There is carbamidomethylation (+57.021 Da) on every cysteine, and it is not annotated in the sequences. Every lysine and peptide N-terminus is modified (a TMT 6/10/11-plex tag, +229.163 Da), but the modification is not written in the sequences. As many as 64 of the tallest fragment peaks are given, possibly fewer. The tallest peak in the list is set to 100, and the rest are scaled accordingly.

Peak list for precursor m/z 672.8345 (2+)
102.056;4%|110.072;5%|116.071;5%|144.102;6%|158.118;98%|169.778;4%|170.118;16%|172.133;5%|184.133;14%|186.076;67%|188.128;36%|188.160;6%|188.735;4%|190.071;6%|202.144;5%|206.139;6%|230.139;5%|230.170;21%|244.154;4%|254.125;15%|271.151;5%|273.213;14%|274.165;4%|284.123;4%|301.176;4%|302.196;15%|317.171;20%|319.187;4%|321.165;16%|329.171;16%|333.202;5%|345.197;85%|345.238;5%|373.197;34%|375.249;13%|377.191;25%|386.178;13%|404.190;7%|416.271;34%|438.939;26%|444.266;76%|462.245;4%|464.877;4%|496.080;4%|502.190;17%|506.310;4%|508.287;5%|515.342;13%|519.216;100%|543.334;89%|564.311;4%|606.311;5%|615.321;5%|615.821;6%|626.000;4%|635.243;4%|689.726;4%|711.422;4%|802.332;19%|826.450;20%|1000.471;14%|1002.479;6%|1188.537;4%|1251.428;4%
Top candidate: DVVPADNRDD (almost certain, 99%)
PTMs: only the fixed ones | Calculated mass: 1343.6520 Da | Mass error: +1.8 ppm | Matched intensity: 47% | Backbone bonds with an ion: 6 of 9 | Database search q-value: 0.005 | Taxon: Mus musculus | Cleavage: one end was not made by the enzyme | Order not fixed by the main ion series: P4-A5, N7-D9
Fragment matches: 230.170 intact tag; 271.151 internal NR; 284.123 internal PAD; 345.197 b1; 386.178 internal DNR; 416.271 a2; 444.266 b2; 502.190 y4-NH3; 515.342 a3; 519.216 y4; 543.334 b3; 606.311 b9++; 711.422 b5; 802.332 y7; 826.450 b6; 1000.471 y9

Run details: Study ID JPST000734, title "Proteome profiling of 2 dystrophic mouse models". The analysed material came from Mus musculus. Conditions of this sample: strain: C57BL/6 background; material: tibialis anterior muscle; health: mixed: healthy and Duchenne muscular dystrophy models; time: 16 weeks of age; multiplexed genotypes: wild type, mdx, mdx52 (3 mice each); fraction: IEF fraction 02. Proteolysis was carried out with trypsin. Precursors were fragmented using HCD; instrument: Q Exactive.